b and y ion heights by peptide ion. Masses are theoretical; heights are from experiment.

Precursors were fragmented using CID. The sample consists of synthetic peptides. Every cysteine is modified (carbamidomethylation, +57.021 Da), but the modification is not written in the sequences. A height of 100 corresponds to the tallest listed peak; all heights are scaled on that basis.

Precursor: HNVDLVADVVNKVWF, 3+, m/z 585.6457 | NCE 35
166.086	1	y1
290.148	1	b5(2+)
290.168	1	y4(2+)
339.682	1	b6(2+)
347.190	1	y5(2+)
351.178	1	b3
352.166	14	y2
375.201	1	b7(2+)
396.724	1	y6(2+)
432.714	2	b8(2+)
446.258	2	y7(2+)
451.234	1	y3
466.204	1	b4
482.248	6	b9(2+)
503.771	8	y8(2+)
531.783	7	b10(2+)
539.290	1	y9(2+)
579.289	2	b5
579.329	2	y4
645.366	1	y11(2+)
652.852	4	b12(2+)
678.357	2	b6
693.372	5	y5
702.386	91	b13(2+)
702.880	91	y12(2+)
749.394	1	b7
752.414	1	y13(2+)
792.440	6	y6
795.425	100	b14(2+)
809.435	1	y14(2+)
864.421	4	b8
891.509	1	y7
963.489	2	b9
1006.536	2	y8
1062.558	1	b10
1077.573	1	y9
1176.601	1	b11
1176.641	1	y10
1304.696	1	b12
1403.764	1	b13
1404.752	1	y12

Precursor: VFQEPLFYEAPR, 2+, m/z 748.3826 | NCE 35
247.144	4	b2
272.172	7	y2
343.209	9	y3
375.203	12	b3
472.251	10	y4
496.764	3	y8(2+)
504.245	34	b4
601.298	1	b5
625.314	28	y10(2+)
635.315	31	y5
698.848	8	y11(2+)
714.382	7	b6
782.383	12	y6
861.451	16	b7
895.467	3	y7
992.520	100	y8
1024.514	7	b8
1121.563	28	y9
1153.556	9	b9
1224.594	10	b10
1249.621	8	y10
1321.646	1	b11

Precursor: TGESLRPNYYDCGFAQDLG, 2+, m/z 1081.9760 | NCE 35
304.150	1	y3
375.151	1	b4
432.209	3	y4
488.235	1	b5
503.246	4	y5
591.283	1	b10(2+)
644.336	34	b6
650.314	1	y6
707.336	2	y7
728.812	1	b12(2+)
741.389	1	b7
757.322	2	b13(2+)
830.857	12	b14(2+)
838.362	1	y14(2+)
855.432	6	b8
866.375	14	b15(2+)
867.367	14	y8
894.904	2	y15(2+)
930.404	33	b16(2+)
938.420	5	y16(2+)
982.393	8	y9
987.918	69	b17(2+)
1002.941	1	y17(2+)
1018.495	27	b9
1031.452	3	y18(2+)
1044.460	100	b18(2+)
1145.457	7	y10
1181.559	19	b10
1296.585	22	b11
1308.520	2	y11
1422.563	1	y12
1456.616	10	b12
1513.638	5	b13
1519.616	21	y13
1660.706	19	b14
1675.717	5	y14
1731.743	13	b15
1788.801	1	y15
1859.802	1	b16
1875.833	1	y16
1974.829	1	b17

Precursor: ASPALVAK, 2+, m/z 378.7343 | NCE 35
147.113	1	y1
159.076	8	b2
218.150	1	y2
251.173	1	y5(2+)
256.129	1	b3
299.700	100	y6(2+)
317.218	1	y3
327.166	1	b4
343.216	1	y7(2+)
430.302	1	y4
440.250	1	b5
501.340	1	y5
539.319	1	b6
598.392	30	y6
610.356	1	b7
685.424	1	y7

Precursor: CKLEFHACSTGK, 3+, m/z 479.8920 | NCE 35
145.070	1	b2(2+)
147.113	3	y1
153.095	1	y3(2+)
204.134	2	y2
276.626	1	y5(2+)
289.133	7	b2
305.182	2	y3
312.145	4	y6(2+)
339.668	1	b5(2+)
380.674	31	y7(2+)
392.214	5	y4
402.217	7	b3
408.197	36	b6(2+)
443.716	14	b7(2+)
454.208	100	y8(2+)
518.729	16	y9(2+)
523.731	4	b8(2+)
531.260	35	b4
552.245	27	y5
567.247	4	b9(2+)
575.271	87	y10(2+)
617.771	4	b10(2+)
623.282	84	y6
639.319	7	y11(2+)
646.282	20	b11(2+)
678.328	9	b5
760.341	8	y7
815.387	2	b6
886.424	1	b7
907.409	3	y8
1036.452	1	y9
1046.455	1	b8
1133.487	1	b9

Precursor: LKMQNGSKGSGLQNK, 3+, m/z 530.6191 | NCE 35
187.117	1	b3(2+)
195.111	1	y3(2+)
242.186	4	b2
251.146	1	b4(2+)
261.156	1	y2
280.164	1	y5(2+)
308.168	1	b5(2+)
323.680	1	y6(2+)
336.679	1	b6(2+)
352.190	1	y7(2+)
373.227	3	b3
380.195	1	b7(2+)
389.214	1	y3
416.238	2	y8(2+)
444.242	1	b8(2+)
472.753	1	b9(2+)
488.265	4	y10(2+)
501.285	1	b4
502.298	1	y4
516.269	2	b10(2+)
544.779	1	b11(2+)
545.286	3	y11(2+)
559.320	2	y5
601.322	4	b12(2+)
609.315	7	y12(2+)
615.328	1	b5
646.352	2	y6
672.350	1	b6
674.836	100	y13(2+)
703.373	8	y7
722.372	3	b14(2+)
738.883	12	y14(2+)
759.382	2	b7
831.468	1	y8
887.477	1	b8
918.500	1	y9
944.498	1	b9
975.522	1	y10
1031.530	1	b10
1088.552	1	b11
1089.565	1	y11
1201.636	1	b12

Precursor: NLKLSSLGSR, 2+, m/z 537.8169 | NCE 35
175.119	4	y1
228.134	8	b2
260.148	1	y5(2+)
262.151	2	y2
319.172	9	y3
322.192	2	b6(2+)
356.229	8	b3
360.206	1	y7(2+)
407.245	2	b8(2+)
424.253	61	y8(2+)
432.257	7	y4
450.761	1	b9(2+)
469.313	24	b4
480.795	16	y9(2+)
519.289	24	y5
556.345	4	b5
606.321	66	y6
643.377	3	b6
719.405	100	y7
756.461	3	b7
813.483	1	b8
847.500	37	y8
900.515	2	b9
960.584	1	y9

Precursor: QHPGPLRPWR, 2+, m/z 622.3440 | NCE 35
175.119	1	y1
259.130	1	b5(2+)
266.125	2	b2
315.672	1	b6(2+)
361.198	1	y2
363.178	1	b3
364.222	1	y5(2+)
412.748	1	y6(2+)
420.199	1	b4
441.259	1	y7(2+)
442.248	1	b8(2+)
458.251	6	y3
489.785	31	y8(2+)
517.252	1	b5
535.288	2	b9(2+)
558.315	5	y9(2+)
614.352	100	y4
727.436	1	y5
786.437	2	b7
824.489	1	y6
881.510	2	y7
883.490	1	b8
978.563	12	y8
1069.569	5	b9
1115.622	1	y9